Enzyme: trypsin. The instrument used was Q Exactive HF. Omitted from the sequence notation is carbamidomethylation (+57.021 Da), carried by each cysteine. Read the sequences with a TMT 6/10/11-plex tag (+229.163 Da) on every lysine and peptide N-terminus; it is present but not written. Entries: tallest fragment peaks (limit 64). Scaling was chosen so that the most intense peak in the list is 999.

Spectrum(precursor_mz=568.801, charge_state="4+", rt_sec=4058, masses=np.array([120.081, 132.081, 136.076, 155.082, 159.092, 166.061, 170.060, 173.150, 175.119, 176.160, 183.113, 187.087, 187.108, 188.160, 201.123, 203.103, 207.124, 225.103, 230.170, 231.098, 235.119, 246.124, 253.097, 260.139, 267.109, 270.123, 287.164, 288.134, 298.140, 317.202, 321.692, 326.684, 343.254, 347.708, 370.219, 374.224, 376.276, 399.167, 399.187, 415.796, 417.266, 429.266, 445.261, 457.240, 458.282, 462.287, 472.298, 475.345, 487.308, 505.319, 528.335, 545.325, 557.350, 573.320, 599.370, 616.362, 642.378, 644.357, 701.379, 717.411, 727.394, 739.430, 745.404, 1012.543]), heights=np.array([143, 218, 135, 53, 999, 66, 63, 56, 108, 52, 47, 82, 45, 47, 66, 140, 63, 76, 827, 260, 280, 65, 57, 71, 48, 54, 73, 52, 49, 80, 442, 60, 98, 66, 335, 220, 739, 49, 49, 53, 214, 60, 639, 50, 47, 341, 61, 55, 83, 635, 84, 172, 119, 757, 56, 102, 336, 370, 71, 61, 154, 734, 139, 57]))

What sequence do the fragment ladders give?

Precursor record: m/z 568.801 | charge 4+ | neutral mass 2271.175 Da.

In the y series, reading runs from the C-terminus and begins at water plus a proton (19.018):
y1 376.276: +357.258 = K(+229.16)
y2 505.319: +129.043 = E
y3 642.378: +137.059 = H
y4 739.430: +97.052 = P
y6 1012.543: +273.113 = a gap, perhaps C(+57.02) + L/I, or S + W
From the last y ion up to MH+: 1259.64 = a gap of unknown composition

With a proton (1.007) as the starting point, the b ladder from the N-terminus reads:
b1 317.202: +316.195 = S with the terminal +229.16
b2 374.224: +57.022 = G
b3 445.261: +71.037 = A
b4 573.320: +128.059 = Q
b5 644.357: +71.037 = A
b6 745.404: +101.047 = T

Across the two ladders, b 745.404 to the complement of y 1012.543: 515.24 = a gap of unknown composition

Result: SGAQAT[gap 515.24][gap 273.113]PHEK, incomplete where a mass is shown.

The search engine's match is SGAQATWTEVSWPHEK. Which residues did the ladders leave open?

515.24 Da is WTEV, whose residues add up to 515.238.
273.113 Da is SW, whose residues add up to 273.111.
The whole peptide comes to 2271.169 Da, against 2271.175 measured.

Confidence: very high, 99%
Assigned peaks: 159.092: immonium W | 187.108: internal VS | 203.103: internal TE-CO | 207.124: internal PH-CO | 230.170: cleaved tag | 231.098: internal TE | 235.119: internal PH | 260.139: internal TW-CO | 267.109: internal HE | 270.123: internal TW-H2O | 288.134: internal TW | 317.202: b1 | 321.692: y3(2+) | 370.219: y4(2+) | 374.224: b2 | 376.276: y1 | 417.266: a3 | 445.261: b3 | 487.308: y2-H2O | 505.319: y2 | 545.325: a4 | 573.320: b4 | 616.362: a5 | 642.378: y3 | 644.357: b5 | 717.411: a6 | 727.394: b6-H2O | 739.430: y4 | 745.404: b6 | 1012.543: y6